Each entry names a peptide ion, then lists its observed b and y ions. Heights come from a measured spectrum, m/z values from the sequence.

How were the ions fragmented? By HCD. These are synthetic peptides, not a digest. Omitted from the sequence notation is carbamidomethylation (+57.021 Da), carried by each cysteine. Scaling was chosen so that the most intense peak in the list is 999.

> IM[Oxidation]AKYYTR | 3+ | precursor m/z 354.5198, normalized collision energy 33
175.119 250 y1
261.127 50 b2
276.167 200 y2
301.650 10 y4²⁺
332.164 20 b3
365.698 90 y5²⁺
401.216 70 y6²⁺
439.230 470 y3
474.734 90 y7²⁺
602.293 999 y4
730.388 250 y5
801.425 100 y6

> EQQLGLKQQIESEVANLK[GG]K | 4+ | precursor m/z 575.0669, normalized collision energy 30
147.113 130 y1
251.671 20 y3²⁺
258.108 180 b2
308.692 40 y4²⁺
344.211 120 y5²⁺
386.167 120 b3
389.251 400 y2
393.745 70 y6²⁺
399.229 30 b7²⁺
458.267 20 y7²⁺
463.259 40 b8²⁺
499.251 110 b4
501.783 70 y8²⁺
502.335 300 y3
527.288 170 b9²⁺
566.304 70 y9²⁺
581.332 40 y14³⁺
583.830 80 b10²⁺
600.339 80 y15³⁺
616.378 799 y4
622.846 30 y10²⁺
638.034 40 y16³⁺
648.351 140 b11²⁺
669.357 140 b6
687.415 999 y5
691.867 100 b12²⁺
756.389 130 b13²⁺
786.483 310 y6
797.452 100 b7
805.923 50 b14²⁺
814.952 40 y13²⁺
900.005 50 y15²⁺
915.526 80 y7
925.510 30 b8
1002.558 160 y8
1053.569 40 b9
1131.600 80 y9
1166.653 30 b10
1295.695 20 b11

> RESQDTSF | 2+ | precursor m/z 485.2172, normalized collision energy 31
166.086 999 y1
253.118 410 y2
286.151 100 b2
501.242 200 b4
616.269 989 b5
717.316 539 b6
804.348 619 b7

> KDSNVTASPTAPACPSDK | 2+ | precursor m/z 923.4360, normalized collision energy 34
147.113 60 y1
244.129 130 b2
262.140 120 y2
331.161 120 b3
349.172 100 y3
445.204 60 b4
446.225 859 y4
544.273 230 b5
606.255 270 y5
645.320 70 b6
677.292 40 y6
716.357 130 b7
758.359 30 y15²⁺
774.345 999 y7
803.389 180 b8
845.382 230 y8
946.430 70 y9
1001.490 30 b10
1043.483 569 y10
1072.527 200 b11
1130.515 300 y11
1201.552 190 y12
1302.599 300 y13
1400.647 50 b14
1401.668 50 y14